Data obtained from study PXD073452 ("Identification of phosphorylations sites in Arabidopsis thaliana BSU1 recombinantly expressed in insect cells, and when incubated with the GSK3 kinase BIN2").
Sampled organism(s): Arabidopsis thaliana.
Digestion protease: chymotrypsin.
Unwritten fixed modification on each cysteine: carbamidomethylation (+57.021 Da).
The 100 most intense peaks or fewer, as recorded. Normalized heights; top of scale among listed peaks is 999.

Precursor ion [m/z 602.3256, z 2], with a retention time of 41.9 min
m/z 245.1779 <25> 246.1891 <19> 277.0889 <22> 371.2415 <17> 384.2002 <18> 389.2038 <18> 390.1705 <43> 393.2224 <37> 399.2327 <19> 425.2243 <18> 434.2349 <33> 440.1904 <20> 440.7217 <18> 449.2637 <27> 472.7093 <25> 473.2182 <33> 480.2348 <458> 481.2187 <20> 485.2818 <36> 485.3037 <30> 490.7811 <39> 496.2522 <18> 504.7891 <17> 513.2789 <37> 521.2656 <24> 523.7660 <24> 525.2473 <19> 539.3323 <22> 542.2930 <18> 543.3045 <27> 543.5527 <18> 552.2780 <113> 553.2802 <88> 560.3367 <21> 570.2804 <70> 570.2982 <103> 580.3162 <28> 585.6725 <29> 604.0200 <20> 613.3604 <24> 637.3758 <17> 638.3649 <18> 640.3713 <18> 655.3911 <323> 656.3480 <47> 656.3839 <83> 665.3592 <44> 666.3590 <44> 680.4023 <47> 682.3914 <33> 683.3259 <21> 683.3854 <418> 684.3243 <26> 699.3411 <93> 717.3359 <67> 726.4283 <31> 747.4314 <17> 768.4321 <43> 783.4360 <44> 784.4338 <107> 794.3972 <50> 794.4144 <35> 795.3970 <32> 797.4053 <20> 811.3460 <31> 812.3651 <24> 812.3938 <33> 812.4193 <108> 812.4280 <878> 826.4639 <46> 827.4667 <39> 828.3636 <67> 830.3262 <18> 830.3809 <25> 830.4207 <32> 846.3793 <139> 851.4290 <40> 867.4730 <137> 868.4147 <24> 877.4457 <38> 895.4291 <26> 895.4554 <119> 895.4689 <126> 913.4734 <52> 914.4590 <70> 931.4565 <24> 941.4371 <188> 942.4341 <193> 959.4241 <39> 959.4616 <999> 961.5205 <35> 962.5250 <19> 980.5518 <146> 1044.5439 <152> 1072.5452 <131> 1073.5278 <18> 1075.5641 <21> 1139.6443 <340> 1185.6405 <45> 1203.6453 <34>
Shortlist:
1. LERNGLEM[+15.9949]IL (confidence 0.99)
Modifications: oxidation on M8
Formula: C51H90N14O17S
Cleavages seen: 8 of 9
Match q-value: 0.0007
Precursor neutral mass: 1202.637 Da
Matched peaks: 371.24 a3 | 390.17 LEM[+15.9949] internal | 399.23 b3 | 480.23 b8^2 | 485.28 a4 | 496.25 b4-NH3 | 513.28 b4 | 521.27 y4 | 570.30 b5 | 655.39 a6 | 683.39 b6 | 784.43 a7 | 794.41 b7-H2O | 812.43 b7 | 895.47 b8-CH4SO | 942.43 b8-NH3 | 959.46 b8 | 961.52 y8 | 962.53 y8+i | 1072.55 b9 | 1073.53 y9-NH3 | 1203.65 parent